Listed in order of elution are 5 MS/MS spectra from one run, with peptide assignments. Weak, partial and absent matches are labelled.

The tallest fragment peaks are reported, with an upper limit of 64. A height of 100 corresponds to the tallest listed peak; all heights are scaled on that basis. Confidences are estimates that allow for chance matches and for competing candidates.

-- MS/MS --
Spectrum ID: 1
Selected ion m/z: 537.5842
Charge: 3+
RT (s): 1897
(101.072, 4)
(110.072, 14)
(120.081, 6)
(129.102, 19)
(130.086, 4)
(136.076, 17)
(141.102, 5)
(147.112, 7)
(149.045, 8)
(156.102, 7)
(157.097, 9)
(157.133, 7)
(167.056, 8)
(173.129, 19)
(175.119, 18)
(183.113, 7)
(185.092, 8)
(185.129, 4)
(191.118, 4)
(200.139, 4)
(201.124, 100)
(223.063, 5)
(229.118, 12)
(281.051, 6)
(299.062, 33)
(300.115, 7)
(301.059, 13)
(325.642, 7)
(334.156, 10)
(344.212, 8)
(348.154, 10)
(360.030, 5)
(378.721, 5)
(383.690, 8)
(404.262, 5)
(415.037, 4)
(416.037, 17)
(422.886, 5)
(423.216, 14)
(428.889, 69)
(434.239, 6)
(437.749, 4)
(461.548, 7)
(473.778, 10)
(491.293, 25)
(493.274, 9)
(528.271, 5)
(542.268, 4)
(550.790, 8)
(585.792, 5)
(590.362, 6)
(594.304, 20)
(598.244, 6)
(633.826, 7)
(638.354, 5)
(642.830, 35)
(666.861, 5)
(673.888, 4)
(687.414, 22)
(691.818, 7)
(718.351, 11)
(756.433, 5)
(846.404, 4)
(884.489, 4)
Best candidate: DIPSDTQS[Phospho]PVSTKR
Est. probability: 99%
Other candidates: -
Bond coverage: 7 of 13
Species: Mus musculus
Explained peaks: 201.124: a2, 642.830: y12-H3PO4++, 491.293: y4, 687.414: y6, 594.304: y11-H3PO4++, 175.119: y1, 229.118: b2, 493.274: y9-H3PO4++, 550.790: y10-H3PO4++, 344.212: y6++, 691.818: y12++, 461.548: y12+++, 590.362: y5, 756.433: y7-H3PO4, 404.262: y3, 378.721: y7-H3PO4++, 101.072: imm Q, 542.268: y9++, 884.489: y8-H3PO4

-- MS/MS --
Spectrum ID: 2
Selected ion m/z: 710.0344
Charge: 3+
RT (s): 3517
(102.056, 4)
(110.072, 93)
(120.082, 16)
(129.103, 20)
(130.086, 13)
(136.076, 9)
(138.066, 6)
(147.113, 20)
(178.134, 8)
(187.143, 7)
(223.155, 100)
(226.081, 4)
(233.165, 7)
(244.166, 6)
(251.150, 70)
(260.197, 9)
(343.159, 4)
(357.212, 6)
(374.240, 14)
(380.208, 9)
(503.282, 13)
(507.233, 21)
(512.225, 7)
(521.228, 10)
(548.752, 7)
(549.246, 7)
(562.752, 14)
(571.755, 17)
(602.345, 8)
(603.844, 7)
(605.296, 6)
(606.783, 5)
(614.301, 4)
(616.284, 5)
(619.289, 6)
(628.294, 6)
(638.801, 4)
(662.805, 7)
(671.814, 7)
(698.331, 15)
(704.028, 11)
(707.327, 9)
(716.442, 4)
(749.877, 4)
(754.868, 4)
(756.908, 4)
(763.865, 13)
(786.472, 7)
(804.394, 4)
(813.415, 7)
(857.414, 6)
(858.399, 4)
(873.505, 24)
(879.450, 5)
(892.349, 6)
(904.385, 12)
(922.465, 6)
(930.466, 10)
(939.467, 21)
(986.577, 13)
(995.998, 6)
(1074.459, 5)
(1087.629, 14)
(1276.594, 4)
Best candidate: HIFW[Dioxidation]GSGSHTLSALVENLK
Est. probability: 90%
Other candidates: -
Bond coverage: 14 of 18
Species: Mus musculus
Explained peaks: 223.155: a2, 110.072: imm H, 251.150: b2, 873.505: y8, 939.467: y17++, 147.113: y1, 129.103: y1-H2O, 571.755: b10++, 120.082: imm F, 698.331: b13-H2O++, 562.752: b10-H2O++, 1087.629: y10, 374.240: y3, 986.577: y9, 503.282: y4, 130.086: y1-NH3, 763.865: b14++, 904.385: b8, 704.028: precursor-H2O+++, 930.466: y17-H2O++, 521.228: b9++, 260.197: y2, 380.208: b3-H2O, 707.327: b13++, 602.345: y5, 813.415: b15++, 662.805: b12-H2O++, 786.472: y7, 512.225: b9-H2O++, 671.814: b12++, 603.844: y11-H2O++, 628.294: b11++, 357.212: y3-NH3, 619.289: b11-H2O++, 995.998: y18++, 857.414: y16-NH3++, 616.284: b4, 754.868: b14-H2O++, 102.056: imm E, 343.159: internal-VEN, 804.394: b15-H2O++, 756.908: y15++

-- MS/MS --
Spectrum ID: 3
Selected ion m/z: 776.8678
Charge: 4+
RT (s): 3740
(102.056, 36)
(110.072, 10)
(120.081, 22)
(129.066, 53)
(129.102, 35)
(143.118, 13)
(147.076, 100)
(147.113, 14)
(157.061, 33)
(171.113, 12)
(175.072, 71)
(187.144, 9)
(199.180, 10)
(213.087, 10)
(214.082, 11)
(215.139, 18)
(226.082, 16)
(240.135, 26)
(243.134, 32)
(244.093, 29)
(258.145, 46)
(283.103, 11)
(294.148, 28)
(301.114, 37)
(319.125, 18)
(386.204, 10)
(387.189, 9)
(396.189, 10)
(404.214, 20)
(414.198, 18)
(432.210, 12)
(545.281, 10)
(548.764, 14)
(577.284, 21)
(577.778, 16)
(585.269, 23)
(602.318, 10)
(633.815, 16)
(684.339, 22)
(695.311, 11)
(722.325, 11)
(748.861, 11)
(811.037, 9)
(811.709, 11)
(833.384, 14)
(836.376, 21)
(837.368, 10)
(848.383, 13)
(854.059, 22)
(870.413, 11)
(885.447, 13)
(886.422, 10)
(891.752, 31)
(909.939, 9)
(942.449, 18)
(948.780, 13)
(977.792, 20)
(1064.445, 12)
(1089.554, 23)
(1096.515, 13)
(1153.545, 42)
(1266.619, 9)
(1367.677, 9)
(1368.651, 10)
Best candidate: SSSGLLEW[Dioxidation]DSKSDALETLGFLNHYQM[Oxidation]K
Est. probability: 75%
Other candidates: -
Explained peaks: 147.076: a2, 175.072: b2, 258.145: internal-SGL, 1153.545: y9, 301.114: b4-H2O, 102.056: imm E, 129.102: y1-H2O, 157.061: b2-H2O, 243.134: internal-LE, 891.752: y22+++, 244.093: b3-H2O, 294.148: y2, 240.135: internal-SGL-H2O, 585.269: y4, 684.339: y11++, 854.059: y21+++, 120.081: imm F, 836.376: y6, 577.284: y9++, 404.214: a5, 319.125: b4, 215.139: internal-TL, 414.198: b5-H2O, 633.815: y10++, 147.113: y1, 548.764: y8++, 143.118: internal-GL-CO, 1096.515: y8, 171.113: internal-GL, 432.210: b5, 748.861: y12++, 722.325: y5, 110.072: imm H, 1367.677: y11, 387.189: internal-SDAL, 187.144: internal-TL-CO, 811.037: y20+++, 1266.619: y10

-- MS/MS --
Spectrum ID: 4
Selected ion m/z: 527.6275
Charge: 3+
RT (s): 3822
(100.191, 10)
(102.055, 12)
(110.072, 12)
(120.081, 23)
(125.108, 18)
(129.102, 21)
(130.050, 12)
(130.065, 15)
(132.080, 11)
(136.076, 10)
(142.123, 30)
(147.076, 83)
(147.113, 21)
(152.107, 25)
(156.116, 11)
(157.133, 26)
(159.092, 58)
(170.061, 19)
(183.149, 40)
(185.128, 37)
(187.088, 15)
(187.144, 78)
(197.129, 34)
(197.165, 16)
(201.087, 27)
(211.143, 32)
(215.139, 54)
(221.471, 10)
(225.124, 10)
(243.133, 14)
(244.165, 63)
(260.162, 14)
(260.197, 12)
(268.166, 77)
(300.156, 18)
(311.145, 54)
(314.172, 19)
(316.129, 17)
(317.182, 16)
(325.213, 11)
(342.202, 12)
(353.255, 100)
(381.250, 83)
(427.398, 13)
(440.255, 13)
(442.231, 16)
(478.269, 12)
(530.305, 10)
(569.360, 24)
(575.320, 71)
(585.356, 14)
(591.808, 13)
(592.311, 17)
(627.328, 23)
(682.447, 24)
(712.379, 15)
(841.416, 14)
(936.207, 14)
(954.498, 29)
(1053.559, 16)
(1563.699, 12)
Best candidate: LTLAEVLEHPW[Dioxidation]IK
Est. probability: 90%
Other candidates: -
Bond coverage: 11 of 12
Species: Mus musculus
Explained peaks: 381.250: b4-H2O, 187.144: a2, 575.320: y4, 159.092: imm W, 215.139: b2, 197.129: b2-H2O, 954.498: y7, 627.328: y10++, 147.113: y1, 129.102: y1-H2O, 314.172: internal-LAE, 300.156: internal-AEV, 592.311: y9++ 13C, 1053.559: y8, 712.379: y5, 841.416: y6, 591.808: y9++, 110.072: imm H, 260.197: y2, 342.202: internal-EVL, 102.055: imm E, 478.269: y3

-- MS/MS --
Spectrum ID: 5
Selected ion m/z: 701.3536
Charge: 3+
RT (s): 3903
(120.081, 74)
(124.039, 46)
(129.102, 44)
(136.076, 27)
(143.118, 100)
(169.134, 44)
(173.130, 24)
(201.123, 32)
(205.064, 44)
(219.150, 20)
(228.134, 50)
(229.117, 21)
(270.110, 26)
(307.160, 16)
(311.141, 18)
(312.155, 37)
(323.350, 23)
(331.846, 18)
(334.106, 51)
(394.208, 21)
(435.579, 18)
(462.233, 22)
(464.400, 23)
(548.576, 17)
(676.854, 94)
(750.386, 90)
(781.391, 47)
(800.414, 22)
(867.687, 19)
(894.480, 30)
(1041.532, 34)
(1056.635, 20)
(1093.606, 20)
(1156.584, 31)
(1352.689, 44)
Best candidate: GLGM[Oxidation]EVFPVDFIYRPW[Dioxidation]K
Est. probability: 85%
Other candidates: -
Bond coverage: 8 of 16
Species: Mus musculus
Explained peaks: 143.118: a2, 676.854: y10++, 750.386: y11++, 120.081: imm F, 334.106: internal-GM[Oxidation]E, 228.134: b3, 781.391: y5, 205.064: internal-GM[Oxidation], 1352.689: y10, 129.102: y1-H2O, 312.155: internal-PVD, 1041.532: y7, 201.123: internal-EV-CO, 1156.584: y8, 894.480: y6, 136.076: imm Y, 462.233: y3, 229.117: internal-EV

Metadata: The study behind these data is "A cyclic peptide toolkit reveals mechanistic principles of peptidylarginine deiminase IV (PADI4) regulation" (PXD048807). Organism(s): Mus musculus. Streptavidin pull-down with biotinylated peptides, short SDS-PAGE run, in-gel reduction/alkylation and trypsin digestion; nanoLC C18 60 min gradient, Q Exactive Plus DDA top20; Proteome Discoverer label-free quantification. Experimental condition: strain: E14 mouse embryonic stem cells; material: cell lysate; genotype: stable expression of human PADI4; extract: cyclic peptide pull-down. Proteolysis was carried out with trypsin. Fragmentation by HCD.